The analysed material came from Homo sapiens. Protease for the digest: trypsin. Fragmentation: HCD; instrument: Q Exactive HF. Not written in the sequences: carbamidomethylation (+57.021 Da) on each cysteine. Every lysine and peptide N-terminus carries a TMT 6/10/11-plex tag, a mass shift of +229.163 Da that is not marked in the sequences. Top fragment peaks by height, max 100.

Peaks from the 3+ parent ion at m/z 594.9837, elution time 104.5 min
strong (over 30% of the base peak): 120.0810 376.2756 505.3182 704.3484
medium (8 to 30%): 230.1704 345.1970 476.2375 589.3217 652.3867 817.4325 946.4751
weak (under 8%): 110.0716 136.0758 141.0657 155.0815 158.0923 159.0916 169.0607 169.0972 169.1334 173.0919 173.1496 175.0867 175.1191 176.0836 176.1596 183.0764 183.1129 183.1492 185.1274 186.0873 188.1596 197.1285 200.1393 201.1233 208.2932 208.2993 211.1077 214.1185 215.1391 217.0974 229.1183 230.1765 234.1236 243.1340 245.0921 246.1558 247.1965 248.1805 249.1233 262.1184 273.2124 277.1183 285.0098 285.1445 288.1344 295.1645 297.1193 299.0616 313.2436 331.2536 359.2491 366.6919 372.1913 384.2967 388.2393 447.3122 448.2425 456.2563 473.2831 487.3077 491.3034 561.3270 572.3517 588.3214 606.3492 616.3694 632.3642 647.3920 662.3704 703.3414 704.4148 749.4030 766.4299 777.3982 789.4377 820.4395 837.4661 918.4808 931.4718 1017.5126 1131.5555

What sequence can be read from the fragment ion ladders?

For the precursor at m/z 594.9837 in charge state 3+, the neutral mass is 1781.929 Da.

Series: y; read from: C-terminus; start: water plus a proton (19.018):
y1 376.2756: +357.2578 = K(+229.16)
y2 505.3182: +129.0426 = E
y3 652.3867: +147.0685 = F
y4 766.4299: +114.0432 = N
y5 837.4661: +71.0362 = A
From the end of the y ladder to the whole peptide (MH+): 945.47 = unidentified residues

b series, reading in from the N-terminus, initial value a proton (1.007):
b1 345.1970: +344.1897 = D with the terminal +229.16
b2 476.2375: +131.0405 = M
b3 589.3217: +113.0842 = L/I
b4 704.3484: +115.0267 = D
b5 817.4325: +113.0841 = L/I
b6 946.4751: +129.0426 = E
b7 1017.5126: +71.0375 = A
b8 1131.5555: +114.0429 = N
From the end of the b ladder to the whole peptide (MH+, less water): 633.37 = unidentified residues

DMIDLEANFEK, calculated mass 1781.928 Da, is the peptide that was matched. Telling L from I takes more than these masses.

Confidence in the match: 0.99
Fragment annotation: b4+ 704.3484, y1+ 376.2756, imm. F 120.0810, y2+ 505.3182, whole tag 230.1704, b2+ 476.2375, b5+ 817.4325, b1+ 345.1970, y3+ 652.3867, b3+ 589.3217, b6+ 946.4751, y2-H2O+ 487.3077, a2+ 448.2425, int. ID-CO 201.1233, y4+ 766.4299, y4-NH3+ 749.4030, int. LE 243.1340, int. AN 186.0873, y5-NH3+ 820.4395, a3+ 561.3270, int. NF-CO 234.1236, b7+ 1017.5126, int. LE-CO 215.1391, a5+ 789.4377, int. ID 229.1183, y5+ 837.4661, a6+ 918.4808, int. FE-CO 249.1233, int. FE 277.1183, int. AN-CO 158.0923, b8+ 1131.5555, y1-NH3+ 359.2491, int. NF 262.1184